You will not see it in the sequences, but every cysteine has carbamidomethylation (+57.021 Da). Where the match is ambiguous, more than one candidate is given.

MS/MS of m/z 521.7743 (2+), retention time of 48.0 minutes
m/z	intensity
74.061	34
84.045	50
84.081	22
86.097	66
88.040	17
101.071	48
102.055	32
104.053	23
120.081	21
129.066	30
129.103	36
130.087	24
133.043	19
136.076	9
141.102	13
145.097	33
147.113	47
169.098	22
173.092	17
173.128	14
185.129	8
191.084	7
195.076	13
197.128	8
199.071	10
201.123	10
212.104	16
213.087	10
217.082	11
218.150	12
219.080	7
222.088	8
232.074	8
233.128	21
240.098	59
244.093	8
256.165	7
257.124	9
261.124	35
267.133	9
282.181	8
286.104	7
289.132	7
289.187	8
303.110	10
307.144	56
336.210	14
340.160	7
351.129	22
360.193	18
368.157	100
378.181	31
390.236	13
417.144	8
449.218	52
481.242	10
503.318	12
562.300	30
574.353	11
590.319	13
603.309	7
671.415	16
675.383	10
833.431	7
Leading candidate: [Gln->pyro-Glu]-QQQLLAACK
Reliability: very strong
Other possibilities: none
Mods: cyclisation to pyroglutamate on the N-terminus; Monoisotopic mass: 1041.5277 Da; Intensity explained: 57%; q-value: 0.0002; Protein match: ArfGAP with GTPase domain, ankyrin repeat and PH domain 2 (AGAP2, A0ABI7ZEB3); Precursor neutral mass: 1041.534 Da; Order taken from the database: Q1-Q2
Matched peaks: 147.11 = y1+, 307.14 = y2+, 378.18 = y3+, 449.22 = y4+, 562.30 = y5+, 675.38 = y6+, 240.10 = b2+, 368.16 = b3+, 481.24 = b4+, 129.10 = y1-H2O+, 130.09 = y1-NH3+, 289.13 = y2-H2O+, 222.09 = b2-H2O+, 351.13 = b3-NH3+, 84.05 = a1+, 212.10 = a2+, 340.16 = a3+, 185.13 = int LA, 232.07 = int AC, 256.17 = int LAA, 257.12 = int QQ, 84.08 = imm. K-NH3, 86.10 = imm. L/I, 101.07 = imm. Q, 133.04 = imm. C(cam)
Likely co-fragmented peptide: MSESLETDPAITAAK [z=3] - 218.15 = y2+, 219.08 = b2+, 289.19 = y3+, 390.24 = y4+, 503.32 = y5+, 574.35 = y6+

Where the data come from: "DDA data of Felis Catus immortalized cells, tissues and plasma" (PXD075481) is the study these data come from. Sampled organism(s): Felis catus. Protein digestion was performed with trypsin. Setup: Q Exactive HF, HCD.